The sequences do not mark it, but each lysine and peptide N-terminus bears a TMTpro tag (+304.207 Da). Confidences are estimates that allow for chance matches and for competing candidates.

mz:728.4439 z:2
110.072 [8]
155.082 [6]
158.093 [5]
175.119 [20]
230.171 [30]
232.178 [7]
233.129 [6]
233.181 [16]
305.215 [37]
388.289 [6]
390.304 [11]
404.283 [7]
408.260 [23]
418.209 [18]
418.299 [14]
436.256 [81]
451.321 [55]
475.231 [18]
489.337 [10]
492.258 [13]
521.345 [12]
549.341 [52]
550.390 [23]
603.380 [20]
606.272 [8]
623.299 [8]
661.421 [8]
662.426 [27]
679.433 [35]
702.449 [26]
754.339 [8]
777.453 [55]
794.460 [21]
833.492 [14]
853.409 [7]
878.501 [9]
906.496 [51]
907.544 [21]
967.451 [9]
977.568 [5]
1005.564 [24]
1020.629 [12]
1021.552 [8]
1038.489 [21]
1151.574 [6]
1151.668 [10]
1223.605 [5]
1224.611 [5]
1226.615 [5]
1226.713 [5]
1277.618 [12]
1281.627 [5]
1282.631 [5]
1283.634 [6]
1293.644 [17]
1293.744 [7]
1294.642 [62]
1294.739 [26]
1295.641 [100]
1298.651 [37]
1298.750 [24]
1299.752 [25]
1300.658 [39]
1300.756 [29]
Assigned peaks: 451.321 y1, 550.390 y2, 679.433 y3, 794.460 y4, 907.544 y5, 1020.629 y6, 436.256 b1, 549.341 b2, 662.426 b3, 777.453 b4, 906.496 b5, 1005.564 b6, 661.421 y3-H2O, 408.260 a1, 521.345 a2, 878.501 a5, 977.568 a6, 305.215 intact tag
Shortlist:
1) MILDEVK | 0.99
Mods: only the fixed ones | Formula: C53[13C]14H116N10[15N]4O18S | Calculated monoisotopic mass: 1454.8664 Da | Mass error: +4.7 ppm | Intensity explained: 42% | Bonds covered: 6 of 6 | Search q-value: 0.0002 | Protein's organism: Mus musculus | Precursor neutral mass: 1454.873 Da
Looks chimeric with: LANVMMGPYR, 2+, precursor 728.40. Ions: 175.119 y1, 489.337 b2, 492.258 y4, 603.380 b3, 623.299 y5, 702.449 b4, 754.339 y6, 833.492 b5, 853.409 y7, 967.451 y8, 1021.552 b7, 1038.489 y9

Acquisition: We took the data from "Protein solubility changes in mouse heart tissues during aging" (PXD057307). The sample was prepared from Mus musculus. Sample conditions: material: heart tissue; fraction: 40. Protein digestion was performed with trypsin. Acquisition: HCD on Q Exactive HF.